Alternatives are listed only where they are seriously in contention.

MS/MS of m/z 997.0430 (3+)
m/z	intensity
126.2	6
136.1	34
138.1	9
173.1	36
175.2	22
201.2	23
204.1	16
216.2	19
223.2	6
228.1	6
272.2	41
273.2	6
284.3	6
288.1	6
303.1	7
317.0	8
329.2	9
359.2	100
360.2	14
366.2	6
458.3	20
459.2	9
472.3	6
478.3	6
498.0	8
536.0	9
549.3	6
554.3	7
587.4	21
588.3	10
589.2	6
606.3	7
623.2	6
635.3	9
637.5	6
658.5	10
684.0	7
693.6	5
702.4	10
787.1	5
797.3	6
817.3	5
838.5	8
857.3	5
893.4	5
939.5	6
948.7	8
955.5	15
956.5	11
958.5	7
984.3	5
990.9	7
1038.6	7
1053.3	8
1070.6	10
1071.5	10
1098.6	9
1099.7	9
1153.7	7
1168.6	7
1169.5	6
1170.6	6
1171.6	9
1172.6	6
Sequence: no confident match
Observed mass: 2988.107 Da

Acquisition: The sample was sourced from Homo sapiens. Experimental condition: material: fresh frozen brain tissue; clinical group: normal brain. Tandem mass spectra were obtained on Orbitrap Fusion Lumos. Expect fragment mass errors of up to 0.5 m/z.